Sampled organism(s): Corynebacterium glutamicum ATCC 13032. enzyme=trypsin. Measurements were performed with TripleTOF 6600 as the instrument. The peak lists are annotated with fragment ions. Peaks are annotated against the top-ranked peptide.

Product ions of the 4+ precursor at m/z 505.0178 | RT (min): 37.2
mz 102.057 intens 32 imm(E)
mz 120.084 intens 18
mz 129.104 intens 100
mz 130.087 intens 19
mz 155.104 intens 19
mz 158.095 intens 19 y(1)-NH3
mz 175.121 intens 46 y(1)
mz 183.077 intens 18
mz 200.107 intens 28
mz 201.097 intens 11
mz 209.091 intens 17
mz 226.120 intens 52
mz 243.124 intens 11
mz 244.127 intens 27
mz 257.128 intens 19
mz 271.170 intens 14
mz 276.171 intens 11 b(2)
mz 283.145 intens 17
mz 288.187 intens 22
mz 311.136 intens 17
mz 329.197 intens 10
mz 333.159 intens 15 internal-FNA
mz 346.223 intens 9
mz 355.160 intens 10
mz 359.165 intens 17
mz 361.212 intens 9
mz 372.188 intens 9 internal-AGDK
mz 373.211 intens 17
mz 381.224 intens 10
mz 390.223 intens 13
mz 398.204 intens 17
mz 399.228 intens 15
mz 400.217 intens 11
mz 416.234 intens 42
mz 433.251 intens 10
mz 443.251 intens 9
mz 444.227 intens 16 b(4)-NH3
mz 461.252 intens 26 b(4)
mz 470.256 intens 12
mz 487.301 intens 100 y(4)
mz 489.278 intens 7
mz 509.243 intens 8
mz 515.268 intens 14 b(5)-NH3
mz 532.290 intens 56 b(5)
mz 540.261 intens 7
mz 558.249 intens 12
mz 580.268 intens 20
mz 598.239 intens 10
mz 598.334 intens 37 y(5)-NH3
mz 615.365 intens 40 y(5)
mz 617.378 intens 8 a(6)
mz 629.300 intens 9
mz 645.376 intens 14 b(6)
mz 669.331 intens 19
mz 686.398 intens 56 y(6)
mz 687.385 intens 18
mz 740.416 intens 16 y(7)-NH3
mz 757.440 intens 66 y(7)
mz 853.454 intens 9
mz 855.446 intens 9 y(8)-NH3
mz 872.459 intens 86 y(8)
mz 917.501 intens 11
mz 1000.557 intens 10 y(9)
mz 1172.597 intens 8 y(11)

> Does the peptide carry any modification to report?
No, there is none to report.

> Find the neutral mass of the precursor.
2016.042 Da; that is (m/z − 1.00728) times 4.

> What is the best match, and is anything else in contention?
KFNAAIEAGDKDAAQAQLR (0.99)

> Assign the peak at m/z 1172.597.
The ion at m/z 1172.597 is y(11), corresponding to the last 11 residues (GDKDAAQAQLR), charge 1+.

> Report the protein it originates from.
Small ribosomal subunit protein bS20 (rpsT, Q8NN66), residues 34 to 52.

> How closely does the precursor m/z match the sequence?
Using the theoretical m/z of 505.0170, one obtains an error of +1.6 ppm.